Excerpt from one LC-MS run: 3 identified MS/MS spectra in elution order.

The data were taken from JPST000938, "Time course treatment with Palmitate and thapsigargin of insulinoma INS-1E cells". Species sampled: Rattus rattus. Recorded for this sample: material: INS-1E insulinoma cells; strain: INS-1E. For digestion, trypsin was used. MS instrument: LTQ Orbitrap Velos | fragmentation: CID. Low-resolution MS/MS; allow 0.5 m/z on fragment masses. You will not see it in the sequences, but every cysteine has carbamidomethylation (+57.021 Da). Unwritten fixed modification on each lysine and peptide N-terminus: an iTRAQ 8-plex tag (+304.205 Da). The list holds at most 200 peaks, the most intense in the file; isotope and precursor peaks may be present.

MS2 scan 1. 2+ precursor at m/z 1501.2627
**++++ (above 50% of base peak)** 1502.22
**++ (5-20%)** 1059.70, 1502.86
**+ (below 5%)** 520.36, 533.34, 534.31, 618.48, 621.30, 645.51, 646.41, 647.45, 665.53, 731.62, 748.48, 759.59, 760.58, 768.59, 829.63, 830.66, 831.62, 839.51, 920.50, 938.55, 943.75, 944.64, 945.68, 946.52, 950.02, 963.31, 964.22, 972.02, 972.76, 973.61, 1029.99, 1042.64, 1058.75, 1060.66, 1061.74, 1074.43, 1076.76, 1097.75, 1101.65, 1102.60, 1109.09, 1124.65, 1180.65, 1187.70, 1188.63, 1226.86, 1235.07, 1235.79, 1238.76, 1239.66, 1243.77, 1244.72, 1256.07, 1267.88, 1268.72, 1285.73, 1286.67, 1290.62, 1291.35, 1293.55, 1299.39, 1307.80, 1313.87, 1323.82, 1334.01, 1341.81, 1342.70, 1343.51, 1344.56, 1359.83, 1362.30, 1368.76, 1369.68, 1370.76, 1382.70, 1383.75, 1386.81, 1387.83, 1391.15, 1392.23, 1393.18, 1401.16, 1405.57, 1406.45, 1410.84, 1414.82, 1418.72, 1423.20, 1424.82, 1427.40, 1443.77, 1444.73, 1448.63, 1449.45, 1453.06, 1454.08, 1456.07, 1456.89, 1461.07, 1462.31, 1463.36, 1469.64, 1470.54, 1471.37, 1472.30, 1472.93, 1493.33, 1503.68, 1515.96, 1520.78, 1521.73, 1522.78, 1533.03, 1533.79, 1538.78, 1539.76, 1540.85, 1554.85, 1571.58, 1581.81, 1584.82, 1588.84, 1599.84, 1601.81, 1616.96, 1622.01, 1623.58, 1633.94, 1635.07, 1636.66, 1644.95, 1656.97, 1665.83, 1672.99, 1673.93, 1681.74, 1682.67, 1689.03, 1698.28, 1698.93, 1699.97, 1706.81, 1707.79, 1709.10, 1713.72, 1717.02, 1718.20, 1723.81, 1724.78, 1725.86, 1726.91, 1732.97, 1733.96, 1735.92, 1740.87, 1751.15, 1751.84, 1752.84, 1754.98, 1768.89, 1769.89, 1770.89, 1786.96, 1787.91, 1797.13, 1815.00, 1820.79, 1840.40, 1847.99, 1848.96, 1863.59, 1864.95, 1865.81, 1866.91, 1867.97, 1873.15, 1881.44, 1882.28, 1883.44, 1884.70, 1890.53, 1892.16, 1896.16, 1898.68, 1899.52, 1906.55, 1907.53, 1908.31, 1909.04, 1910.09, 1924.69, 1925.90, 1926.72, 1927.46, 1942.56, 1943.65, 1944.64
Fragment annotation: 520.36 -> y4, 621.30 -> y5 +T, 839.51 -> y7 +AF, 938.55 -> y8 +V, 1101.65 -> y9 +Y, 1188.63 -> y10 +S, 1285.73 -> y11 +P, 1386.81 -> y12 +T, 1815.00 -> y16, 972.02 -> y17 2+ +Q, 533.34 -> b2 +VE, 646.41 -> b3 +I, 759.59 -> b4 +I, 830.66 -> b5 +A, 944.64 -> b6 +N, 1059.70 -> b7 +D, 1187.70 -> b8 +Q, 1717.02 -> b13, 920.50 -> y8-H2O, 1368.76 -> y12-H2O, 1740.87 -> y15-NH3, 1042.64 -> b7-NH3, 1341.81 -> b10-NH3, 1698.93 -> b13-H2O, 618.48 -> a3, 731.62 -> a4, 1689.03 -> a13, 534.31 -> b2 isotope, 647.45 -> b3 isotope, 760.58 -> b4 isotope, 831.62 -> b5 isotope, 1060.66 -> b7 isotope, 1102.60 -> y9 isotope, 1286.67 -> y11 isotope, 1369.68 -> y12-H2O isotope, 1387.83 -> y12 isotope, 1718.20 -> b13 isotope
Sequence: VEIIANDQGNRTTPSYVAFTDTER
Confidence in the match: 99%
Explained intensity: 16%
Backbone bonds with an ion: 15 of 23
Neutral mass: 3000.511 Da

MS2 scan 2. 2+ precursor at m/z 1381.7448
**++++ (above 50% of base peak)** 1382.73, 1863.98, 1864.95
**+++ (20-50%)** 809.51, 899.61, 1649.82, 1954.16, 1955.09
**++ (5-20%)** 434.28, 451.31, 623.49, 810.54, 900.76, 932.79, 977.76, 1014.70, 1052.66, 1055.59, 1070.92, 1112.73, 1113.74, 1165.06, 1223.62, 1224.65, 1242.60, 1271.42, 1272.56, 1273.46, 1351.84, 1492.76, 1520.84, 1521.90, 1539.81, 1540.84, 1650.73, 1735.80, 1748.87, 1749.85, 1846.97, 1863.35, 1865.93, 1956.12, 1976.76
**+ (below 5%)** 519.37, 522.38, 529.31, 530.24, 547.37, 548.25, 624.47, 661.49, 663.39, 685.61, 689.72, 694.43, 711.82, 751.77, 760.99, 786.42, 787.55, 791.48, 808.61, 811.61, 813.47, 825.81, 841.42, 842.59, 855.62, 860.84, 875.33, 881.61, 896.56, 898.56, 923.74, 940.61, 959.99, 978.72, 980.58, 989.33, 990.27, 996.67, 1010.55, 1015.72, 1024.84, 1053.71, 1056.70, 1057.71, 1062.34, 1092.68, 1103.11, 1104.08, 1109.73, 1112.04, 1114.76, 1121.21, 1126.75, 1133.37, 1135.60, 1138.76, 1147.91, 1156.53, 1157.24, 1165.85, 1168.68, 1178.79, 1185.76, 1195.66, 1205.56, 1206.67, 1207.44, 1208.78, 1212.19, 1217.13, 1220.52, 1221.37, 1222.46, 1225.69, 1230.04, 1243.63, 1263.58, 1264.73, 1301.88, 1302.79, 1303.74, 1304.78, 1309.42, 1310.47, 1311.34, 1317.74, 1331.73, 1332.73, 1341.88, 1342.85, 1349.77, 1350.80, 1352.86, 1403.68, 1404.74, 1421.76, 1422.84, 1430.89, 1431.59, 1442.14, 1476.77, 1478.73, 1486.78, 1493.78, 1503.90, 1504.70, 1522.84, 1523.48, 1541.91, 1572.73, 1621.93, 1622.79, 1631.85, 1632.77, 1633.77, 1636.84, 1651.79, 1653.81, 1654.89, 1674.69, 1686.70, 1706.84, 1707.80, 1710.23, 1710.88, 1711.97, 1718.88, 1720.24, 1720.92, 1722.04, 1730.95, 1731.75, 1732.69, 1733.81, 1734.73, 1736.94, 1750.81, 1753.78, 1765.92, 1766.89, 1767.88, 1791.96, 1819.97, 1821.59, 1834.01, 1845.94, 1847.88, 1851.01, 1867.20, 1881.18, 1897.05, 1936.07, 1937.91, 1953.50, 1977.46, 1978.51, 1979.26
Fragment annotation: 451.31 -> y1 +K, 522.38 -> y2 +A, 623.49 -> y3 +T, 786.42 -> y4 +Y, 899.61 -> y5 +L, 1014.70 -> y6 +D, 1113.74 -> y7 +V, 1242.60 -> y8 +E, 1341.88 -> y9 +V, 1539.81 -> y11 +PT, 1710.88 -> y13 +GN, 1954.16 -> y15 +SR, 977.76 -> y15 2+, 1165.06 -> y18 2+ +IFD, 434.28 -> b1 +E, 547.37 -> b2 +I, 694.43 -> b3 +F, 809.51 -> b4 +D, 896.56 -> b5 +S, 1052.66 -> b6 +R, 1223.62 -> b8 +GN, 1421.76 -> b10 +PT, 1520.84 -> b11 +V, 1649.82 -> b12 +E, 1748.87 -> b13 +V, 1863.98 -> b14 +D, 932.79 -> b14 2+, 881.61 -> y5-H2O, 1936.07 -> y15-H2O, 529.31 -> b2-H2O, 791.48 -> b4-H2O, 1092.68 -> b7-NH3, 1205.56 -> b8-H2O, 1206.67 -> b8-NH3, 1302.79 -> b9-H2O, 1303.74 -> b9-NH3, 1503.90 -> b11-NH3, 1631.85 -> b12-H2O, 1730.95 -> b13-H2O, 1845.94 -> b14-H2O, 519.37 -> a2, 1195.66 -> a8, 624.47 -> y3 isotope, 787.55 -> y4 isotope, 810.54 -> b4 isotope, 900.76 -> y5 isotope, 1015.72 -> y6 isotope, 1053.71 -> b6 isotope, 1114.76 -> y7 isotope, 1224.65 -> b8 isotope, 1243.63 -> y8 isotope, 1304.78 -> b9-NH3 isotope, 1422.84 -> b10 isotope, 1540.84 -> y11 isotope, 1650.73 -> b12 isotope, 1711.97 -> y13 isotope, 1731.75 -> b13-H2O isotope, 1749.85 -> b13 isotope, 1864.95 -> b14 isotope, 1955.09 -> y15 isotope
Sequence: EIFDSRGNPTVEVDLYTAK
Confidence in the match: 99%
Explained intensity: 54%
Backbone bonds with an ion: 16 of 18
Neutral mass: 2761.475 Da

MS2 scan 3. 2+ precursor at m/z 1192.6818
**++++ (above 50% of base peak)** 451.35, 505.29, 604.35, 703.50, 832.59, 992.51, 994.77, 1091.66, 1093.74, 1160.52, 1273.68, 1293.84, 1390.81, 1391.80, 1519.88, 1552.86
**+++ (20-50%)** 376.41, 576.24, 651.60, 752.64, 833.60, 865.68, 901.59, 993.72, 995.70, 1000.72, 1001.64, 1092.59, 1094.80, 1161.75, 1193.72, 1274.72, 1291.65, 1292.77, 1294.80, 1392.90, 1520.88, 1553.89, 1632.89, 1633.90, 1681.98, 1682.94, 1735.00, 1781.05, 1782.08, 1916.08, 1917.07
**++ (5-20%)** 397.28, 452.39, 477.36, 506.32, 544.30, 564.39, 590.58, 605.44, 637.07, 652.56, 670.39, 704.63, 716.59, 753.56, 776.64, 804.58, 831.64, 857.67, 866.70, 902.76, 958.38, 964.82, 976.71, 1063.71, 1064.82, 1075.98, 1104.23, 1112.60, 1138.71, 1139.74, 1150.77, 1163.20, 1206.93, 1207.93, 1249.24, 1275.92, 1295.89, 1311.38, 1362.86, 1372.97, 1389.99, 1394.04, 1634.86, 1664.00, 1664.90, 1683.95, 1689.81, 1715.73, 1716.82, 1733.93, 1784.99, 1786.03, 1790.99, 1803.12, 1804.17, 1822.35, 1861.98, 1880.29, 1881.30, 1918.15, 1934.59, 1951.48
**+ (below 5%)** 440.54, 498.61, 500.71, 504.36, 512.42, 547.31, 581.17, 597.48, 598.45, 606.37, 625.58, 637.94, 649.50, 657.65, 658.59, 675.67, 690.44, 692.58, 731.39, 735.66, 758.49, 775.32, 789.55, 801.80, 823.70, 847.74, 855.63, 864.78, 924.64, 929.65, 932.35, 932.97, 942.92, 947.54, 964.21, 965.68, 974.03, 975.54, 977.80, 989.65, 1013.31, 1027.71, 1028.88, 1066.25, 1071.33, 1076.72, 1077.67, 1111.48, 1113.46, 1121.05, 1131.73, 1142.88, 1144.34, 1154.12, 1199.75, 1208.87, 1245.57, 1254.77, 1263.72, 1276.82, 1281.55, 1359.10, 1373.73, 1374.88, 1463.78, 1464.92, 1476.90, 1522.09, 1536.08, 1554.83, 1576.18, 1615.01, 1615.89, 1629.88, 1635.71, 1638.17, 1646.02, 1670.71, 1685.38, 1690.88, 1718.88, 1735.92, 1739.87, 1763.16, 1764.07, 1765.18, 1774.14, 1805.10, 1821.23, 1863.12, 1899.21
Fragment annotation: 451.35 -> y1 +K, 564.39 -> y2 +L, 651.60 -> y3 +S, 752.64 -> y4 +T, 865.68 -> y5 +L, 994.77 -> y6 +E, 1093.74 -> y7 +V, 1206.93 -> y8 +L, 1293.84 -> y9 +S, 1392.90 -> y10 +V, 1552.86 -> y11 +C, 1681.98 -> y12 +E, 1781.05 -> y13 +V, 1880.29 -> y14 +V, 376.41 -> b1 +A, 505.29 -> b2 +E, 604.35 -> b3 +V, 703.50 -> b4 +V, 832.59 -> b5 +E, 992.51 -> b6 +C, 1091.66 -> b7 +V, 1291.65 -> b9 +SL, 1390.81 -> b10 +V, 1519.88 -> b11 +E, 1632.89 -> b12 +L, 1733.93 -> b13 +T, 976.71 -> y6-H2O, 1076.72 -> y7-NH3, 1374.88 -> y10-H2O, 1664.00 -> y12-H2O, 1273.68 -> b9-H2O, 1615.01 -> b12-H2O, 1916.08 -> b15-H2O, 477.36 -> a2, 804.58 -> a5, 1063.71 -> a7, 1362.86 -> a10, 452.39 -> y1 isotope, 506.32 -> b2 isotope, 605.44 -> b3 isotope, 652.56 -> y3 isotope, 704.63 -> b4 isotope, 753.56 -> y4 isotope, 833.60 -> b5 isotope, 866.70 -> y5 isotope, 977.80 -> y6-H2O isotope, 995.70 -> y6 isotope, 1092.59 -> b7 isotope, 1094.80 -> y7 isotope, 1207.93 -> y8 isotope, 1274.72 -> b9-H2O isotope, 1292.77 -> b9 isotope, 1294.80 -> y9 isotope, 1391.80 -> b10 isotope, 1394.04 -> y10 isotope, 1520.88 -> b11 isotope, 1553.89 -> y11 isotope, 1615.89 -> b12-H2O isotope, 1633.90 -> b12 isotope, 1664.90 -> y12-H2O isotope, 1682.94 -> y12 isotope, 1881.30 -> y14 isotope, 1917.07 -> b15-H2O isotope
Sequence: AEVVECVSLVELTSLK
Confidence in the match: 99%
Explained intensity: 69%
Backbone bonds with an ion: 15 of 15
Neutral mass: 2383.349 Da